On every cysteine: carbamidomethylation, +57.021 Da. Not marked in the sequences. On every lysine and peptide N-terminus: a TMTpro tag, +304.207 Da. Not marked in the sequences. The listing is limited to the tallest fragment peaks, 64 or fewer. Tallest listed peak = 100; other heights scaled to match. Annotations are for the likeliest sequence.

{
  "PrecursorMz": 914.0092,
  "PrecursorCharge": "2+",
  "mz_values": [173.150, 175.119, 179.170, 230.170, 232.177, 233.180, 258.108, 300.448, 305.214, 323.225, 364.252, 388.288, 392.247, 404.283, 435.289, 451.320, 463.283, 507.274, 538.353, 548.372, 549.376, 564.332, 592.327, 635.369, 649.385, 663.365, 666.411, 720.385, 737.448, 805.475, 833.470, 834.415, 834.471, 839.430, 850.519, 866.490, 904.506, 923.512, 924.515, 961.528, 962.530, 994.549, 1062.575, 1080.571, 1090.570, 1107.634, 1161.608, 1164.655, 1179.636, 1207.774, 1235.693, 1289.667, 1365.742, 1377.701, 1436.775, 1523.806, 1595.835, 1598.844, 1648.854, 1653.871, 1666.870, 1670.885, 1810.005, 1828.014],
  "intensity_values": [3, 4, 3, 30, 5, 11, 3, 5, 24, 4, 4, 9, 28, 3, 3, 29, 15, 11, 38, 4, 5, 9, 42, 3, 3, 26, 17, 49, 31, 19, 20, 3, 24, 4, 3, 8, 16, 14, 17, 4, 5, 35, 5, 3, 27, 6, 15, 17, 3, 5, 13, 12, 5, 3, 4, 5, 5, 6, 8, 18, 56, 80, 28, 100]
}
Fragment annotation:
mz,ion
451.320,y1
538.353,y2
666.411,y3
737.448,y4
866.490,y5
923.512,y6
994.549,y7
1107.634,y8
1164.655,y9
1235.693,y10
392.247,b1
463.283,b2
592.327,b3
663.365,b4
720.385,b5
833.470,b6
904.506,b7
961.528,b8
1090.570,b9
1161.608,b10
1289.667,b11
649.385,y3-NH3
364.252,a1
435.289,a2
564.332,a3
635.369,a4
805.475,a6
1062.575,a9
258.108,internal-EAG
305.214,intact tag
ID: SAEAGIAGEAQSK - 99%
Mods: only the fixed ones | Calculated monoisotopic mass: 1826.0031 Da | Bonds covered: 12 of 12 | Protein: ATP-dependent RNA helicase DHX29 (DHX29, Q7Z478) | Location: 27-39 | Taxon: Homo sapiens | Measured neutral mass: 1826.004 Da

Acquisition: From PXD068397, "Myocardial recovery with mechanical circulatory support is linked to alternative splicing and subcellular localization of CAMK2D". Taxon: Homo sapiens. Protease for the digest: trypsin. Recorded on Q Exactive HF-X. Charge deconvolution was applied to those fragments whose charge was readable.